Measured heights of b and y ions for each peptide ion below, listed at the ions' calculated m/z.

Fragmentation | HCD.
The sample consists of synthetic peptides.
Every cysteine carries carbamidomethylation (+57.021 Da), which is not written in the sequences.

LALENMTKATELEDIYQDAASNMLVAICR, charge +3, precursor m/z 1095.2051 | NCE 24
175.119 8 y1
185.128 3 b2
335.150 50 y2
448.234 28 y3
519.271 100 y4
618.339 33 y5
672.339 6 b6
731.423 28 y6
780.385 58 b14 2+
806.385 8 y14 2+
836.927 11 b15 2+
862.464 14 y7
901.481 8 b8
918.458 3 b16 2+
972.518 8 b9
976.507 22 y8
1040.001 11 b18 2+
1063.539 64 y9
1073.566 14 b10
1075.520 8 b19 2+
1134.576 42 y10
1202.609 14 b11
1205.613 19 y11
1277.096 19 b23 2+
1315.693 8 b12
1320.640 28 y12
1333.638 8 b24 2+
1448.698 17 y13
1559.762 11 b14
1611.762 11 y14
1672.846 11 b15

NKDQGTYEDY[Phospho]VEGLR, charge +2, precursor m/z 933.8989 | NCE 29
175.119 40 y1
243.145 58 b2
288.203 6 y2
345.224 64 y3
358.172 75 b3
474.267 24 y4
486.231 30 b4
573.336 8 y5
644.300 20 b6
807.363 9 b7
816.365 61 y6
876.877 41 y14 2+
931.392 47 y7
1051.433 22 b9
1060.435 27 y8
1223.498 69 y9
1324.546 45 y10
1381.567 100 y11
1509.626 9 y12
1522.573 9 b12
1624.653 78 y13

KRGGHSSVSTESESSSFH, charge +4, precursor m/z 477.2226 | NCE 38
156.077 100 y1
268.656 3 b5 2+
303.145 19 y2
312.172 6 b6 2+
333.177 2 b10 3+
355.688 12 b7 2+
390.177 10 y3
405.222 11 b8 2+
448.738 6 b9 2+
477.209 25 y4
499.262 4 b10 2+
536.305 4 b5
563.784 4 b11 2+
564.241 15 y5
607.300 2 b12 2+
623.337 2 b6
693.284 2 y6
710.369 2 b7
780.316 2 y7
809.438 4 b8

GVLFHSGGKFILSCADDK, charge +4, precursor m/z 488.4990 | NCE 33
147.113 37 y1
157.097 39 b2
189.087 6 y3 2+
262.140 78 y2
270.181 3 b3
377.167 21 y3
448.204 32 y4
512.249 32 y14 3+
561.272 8 y15 3+
598.966 8 y16 3+
608.234 34 y5
627.313 9 y11 2+
655.824 3 y12 2+
695.266 100 y6
699.340 29 y13 2+
767.870 18 y14 2+
808.351 96 y7
841.404 3 y15 2+
921.435 27 y8
1068.503 16 y9
1310.641 2 y12

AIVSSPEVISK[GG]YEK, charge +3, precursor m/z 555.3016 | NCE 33
147.113 10 y1
185.128 43 b2
276.155 4 y2
284.197 4 b3
341.182 3 y4 2+
439.219 13 y3
441.240 3 y6 2+
458.261 2 b5
555.295 3 y8 2+
603.822 100 y9 2+
647.338 18 y10 2+
681.357 15 y4
684.356 4 b7
690.854 5 y11 2+
740.388 3 y12 2+
768.389 73 y5
881.473 67 y6
980.541 42 y7
1109.584 20 y8
1206.636 32 y9
1293.668 7 y10
1380.701 5 y11

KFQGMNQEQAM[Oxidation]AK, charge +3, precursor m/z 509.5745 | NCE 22
147.113 12 y1
218.150 10 y2
282.644 6 y5 2+
347.165 8 y6 2+
353.671 14 b6 2+
365.185 13 y3
411.195 23 y7 2+
417.700 23 b7 2+
436.222 56 y4
482.221 29 b8 2+
546.251 22 b9 2+
564.281 74 y5
693.324 100 y6
706.334 93 b6
821.382 40 y7
834.393 24 b7
963.435 6 b8

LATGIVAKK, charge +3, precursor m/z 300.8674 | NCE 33
147.113 51 y1
185.128 20 b2
223.160 4 y4 2+
275.208 77 y2
279.702 4 y5 2+
286.176 3 b3
308.213 3 y6 2+
343.198 11 b4
346.245 90 y3
358.737 6 y7 2+
445.313 100 y4
558.397 19 y5
615.419 54 y6
716.466 8 y7

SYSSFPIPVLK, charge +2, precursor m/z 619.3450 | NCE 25
147.113 3 y1
251.103 38 b2
260.197 4 y2
333.731 3 y6 2+
338.135 13 b3
407.265 8 y7 2+
425.167 3 b4
456.318 29 y4
494.297 1 y9 2+
569.402 2 y5
572.235 5 b5
666.455 100 y6
782.372 1 b7
813.523 20 y7
900.555 19 y8
987.587 57 y9

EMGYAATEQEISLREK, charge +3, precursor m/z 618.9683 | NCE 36
147.113 14 y1
261.090 9 b2
276.155 3 y2
318.112 3 b3
432.257 18 y3
501.783 12 y8 2+
545.341 20 y4
566.304 11 y9 2+
616.828 28 y10 2+
632.373 100 y5
652.346 31 y11 2+
687.865 33 y12 2+
745.457 73 y6
769.396 3 y13 2+
797.907 12 y14 2+
874.499 82 y7
1002.558 64 y8
1131.600 38 y9
1232.648 35 y10
1303.685 14 y11

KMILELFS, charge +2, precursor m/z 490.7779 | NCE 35
106.050 73 y1
253.118 66 y2
260.143 5 b2
308.180 2 b5 2+
366.202 2 y3
373.227 23 b3
486.311 23 b4
615.353 67 b5
728.438 100 b6
875.506 12 b7

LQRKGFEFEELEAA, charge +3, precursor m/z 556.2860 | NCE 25
161.092 31 y2
242.150 3 b2
290.135 2 y3
398.251 2 b3
568.298 5 b9 2+
632.820 31 b10 2+
689.362 46 b11 2+
753.883 100 b12 2+
789.402 26 b13 2+
859.478 2 b7

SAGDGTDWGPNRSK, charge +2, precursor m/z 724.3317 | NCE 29
147.113 5 y1
159.076 27 b2
216.098 12 b3
234.145 10 y2
331.125 25 b4
388.146 4 b5
422.725 5 y7 2+
504.289 4 y4
559.273 88 y10 2+
601.342 33 y5
604.221 31 b7
616.786 14 y11 2+
645.297 78 y12 2+
658.363 77 y6
680.816 19 y13 2+
790.300 6 b8
844.442 100 y7
847.322 3 b9
959.469 36 y8
1060.517 5 y9
1117.538 26 y10
1232.565 6 y11
1289.587 20 y12